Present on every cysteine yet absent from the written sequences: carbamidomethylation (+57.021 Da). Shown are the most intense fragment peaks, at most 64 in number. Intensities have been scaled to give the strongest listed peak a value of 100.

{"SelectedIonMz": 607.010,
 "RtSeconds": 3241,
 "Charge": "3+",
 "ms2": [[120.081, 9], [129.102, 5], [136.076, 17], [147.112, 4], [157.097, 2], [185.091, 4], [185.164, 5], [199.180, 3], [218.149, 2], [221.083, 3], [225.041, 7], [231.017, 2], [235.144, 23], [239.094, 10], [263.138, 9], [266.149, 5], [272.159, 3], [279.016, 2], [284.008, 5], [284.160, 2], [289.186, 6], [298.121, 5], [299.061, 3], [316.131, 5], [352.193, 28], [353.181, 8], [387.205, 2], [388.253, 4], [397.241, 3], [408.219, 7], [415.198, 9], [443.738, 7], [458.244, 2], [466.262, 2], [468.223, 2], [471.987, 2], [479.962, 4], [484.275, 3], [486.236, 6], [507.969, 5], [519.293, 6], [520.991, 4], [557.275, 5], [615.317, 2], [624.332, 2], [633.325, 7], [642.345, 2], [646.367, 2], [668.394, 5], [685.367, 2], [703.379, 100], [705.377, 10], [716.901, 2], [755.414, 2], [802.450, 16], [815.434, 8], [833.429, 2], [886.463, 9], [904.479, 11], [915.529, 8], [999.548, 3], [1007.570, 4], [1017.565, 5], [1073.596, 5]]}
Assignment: YVSPSVLSALVPSMVAAK
Match probability: 0.90
Formula: C83H139N19O24S
Monoisotopic mass: 1817.9961 Da
Cleavages seen: 12 of 17
Protein's organism: Homo sapiens
Neutral mass: 1818.008 Da
Ions assigned: y1-H2O = 129.102 | imm. Y = 136.076 | y1 = 147.112 | int(SP-CO) = 157.097 | int(SP) = 185.091 | y2 = 218.149 | a2 = 235.144 | b2 = 263.138 | int(VSP-H2O) = 266.149 | y3-NH3 = 272.159 | int(VSP) = 284.160 | y3 = 289.186 | int(PSM-H2O) = 298.121 | int(PSM) = 316.131 | y7^2 = 352.193 | y4 = 388.253 | int(PSVL) = 397.241 | int(VPSM) = 415.198 | int(PSVLS) = 484.275 | int(PSMVA) = 486.236 | y5 = 519.293 | int(PSMVAA) = 557.275 | b6-H2O = 615.317 | b6 = 633.325 | y7-H2O = 685.367 | y7 = 703.379 | y8 = 802.450 | b8-H2O = 815.434 | b8 = 833.429 | b9-H2O = 886.463 | b9 = 904.479 | y9 = 915.529 | b10-H2O = 999.548 | b10 = 1017.565 | y11 = 1073.596

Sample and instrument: The sample comes from Homo sapiens. Peptides were fragmented with HCD.